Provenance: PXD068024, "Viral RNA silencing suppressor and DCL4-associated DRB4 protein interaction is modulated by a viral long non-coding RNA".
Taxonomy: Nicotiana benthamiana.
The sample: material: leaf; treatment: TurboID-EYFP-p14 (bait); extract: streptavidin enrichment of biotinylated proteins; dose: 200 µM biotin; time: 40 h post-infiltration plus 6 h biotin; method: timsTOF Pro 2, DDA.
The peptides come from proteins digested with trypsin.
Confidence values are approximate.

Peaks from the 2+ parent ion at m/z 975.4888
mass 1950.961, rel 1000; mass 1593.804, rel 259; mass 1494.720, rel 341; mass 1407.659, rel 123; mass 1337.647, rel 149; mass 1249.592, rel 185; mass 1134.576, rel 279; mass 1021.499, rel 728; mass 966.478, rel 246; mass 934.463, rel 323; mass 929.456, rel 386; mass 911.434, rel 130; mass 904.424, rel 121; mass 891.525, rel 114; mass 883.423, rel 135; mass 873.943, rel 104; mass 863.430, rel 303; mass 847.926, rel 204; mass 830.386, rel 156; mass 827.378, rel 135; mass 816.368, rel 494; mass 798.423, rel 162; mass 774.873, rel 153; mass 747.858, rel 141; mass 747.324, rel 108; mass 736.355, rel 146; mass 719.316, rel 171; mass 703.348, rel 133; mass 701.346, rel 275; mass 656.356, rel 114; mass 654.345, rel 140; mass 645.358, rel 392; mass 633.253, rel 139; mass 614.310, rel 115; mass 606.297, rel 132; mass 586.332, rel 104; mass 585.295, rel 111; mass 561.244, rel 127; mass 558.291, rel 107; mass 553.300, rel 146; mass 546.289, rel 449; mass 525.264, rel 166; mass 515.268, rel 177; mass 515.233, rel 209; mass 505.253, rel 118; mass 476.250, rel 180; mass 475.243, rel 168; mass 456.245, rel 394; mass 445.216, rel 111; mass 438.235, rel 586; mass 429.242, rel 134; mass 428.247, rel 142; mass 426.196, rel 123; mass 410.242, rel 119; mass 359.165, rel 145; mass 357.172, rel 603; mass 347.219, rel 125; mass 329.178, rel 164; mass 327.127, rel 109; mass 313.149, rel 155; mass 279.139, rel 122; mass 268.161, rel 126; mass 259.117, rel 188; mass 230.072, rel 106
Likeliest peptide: EGAVVSASDISASMVAEAQK 90%
Chemical formula: C80H136N22O32S
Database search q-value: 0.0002
Observed mass: 1948.963 Da
Order taken from the database: E1-V4, S13-M14, E17-K20
Labelled peaks: 329.178 y3-NH3; 357.172 b4; 428.247 a5; 438.235 b5-H2O; 456.245 b5; 475.243 y4; 525.264 b6-H2O; 546.289 y5; 614.310 b7; 645.358 y6; 701.346 b8; 747.858 y15++; 816.368 b9; 863.430 y8; 873.943 y18-NH3++; 911.434 b10-H2O; 929.456 b10; 934.463 y9; 966.478 prec-H2O++; 1021.499 y10; 1134.576 y11; 1249.592 y12; 1407.659 y14; 1494.720 y15; 1593.804 y16